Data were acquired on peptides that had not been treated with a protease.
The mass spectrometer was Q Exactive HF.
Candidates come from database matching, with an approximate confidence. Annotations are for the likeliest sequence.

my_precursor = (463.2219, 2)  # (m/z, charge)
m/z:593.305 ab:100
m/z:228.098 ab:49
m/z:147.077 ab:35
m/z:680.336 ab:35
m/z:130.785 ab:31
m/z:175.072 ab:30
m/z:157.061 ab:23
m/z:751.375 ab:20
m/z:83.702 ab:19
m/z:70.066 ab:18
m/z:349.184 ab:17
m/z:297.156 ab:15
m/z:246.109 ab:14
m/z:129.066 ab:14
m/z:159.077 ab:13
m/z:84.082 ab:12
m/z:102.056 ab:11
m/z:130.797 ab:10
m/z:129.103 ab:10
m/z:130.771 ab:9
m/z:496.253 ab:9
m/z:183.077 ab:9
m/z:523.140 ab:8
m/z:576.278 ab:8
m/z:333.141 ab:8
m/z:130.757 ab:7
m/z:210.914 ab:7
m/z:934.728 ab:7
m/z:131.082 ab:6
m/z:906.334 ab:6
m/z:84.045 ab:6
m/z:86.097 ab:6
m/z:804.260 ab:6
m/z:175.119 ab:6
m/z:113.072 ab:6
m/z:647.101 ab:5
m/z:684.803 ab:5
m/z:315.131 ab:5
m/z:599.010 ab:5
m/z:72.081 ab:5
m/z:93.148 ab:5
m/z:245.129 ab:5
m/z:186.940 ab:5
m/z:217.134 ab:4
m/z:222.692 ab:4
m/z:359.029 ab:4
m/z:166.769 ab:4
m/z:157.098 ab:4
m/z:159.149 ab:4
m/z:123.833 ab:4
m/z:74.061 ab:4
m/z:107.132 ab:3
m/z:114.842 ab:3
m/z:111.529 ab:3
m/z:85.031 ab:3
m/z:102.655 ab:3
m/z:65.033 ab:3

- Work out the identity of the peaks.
    175.119 y1
  349.184 y3
  496.253 y4
  593.305 y5
  297.156 y5 2+
  680.336 y6
  751.375 y7
  175.072 b2
  246.109 b3
  333.141 b4
  576.278 y5-NH3
  157.061 b2-H2O
  228.098 b3-H2O
  315.131 b4-H2O
  147.077 a2
  131.082 int SA-CO
  159.077 int SA
  217.134 int PF-CO
  245.129 int PF
  70.066 immonium P

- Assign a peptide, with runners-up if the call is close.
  {"SSASPFSSR": 0.99}

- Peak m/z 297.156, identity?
  Ion: y5 2+. m/z: 297.156. Corresponds to the last 5 residues (PFSSR), charge 2+.

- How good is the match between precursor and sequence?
  m/z (calc) = 463.2223; error = -0.9 ppm.

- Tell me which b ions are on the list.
  b2, b3 and b4.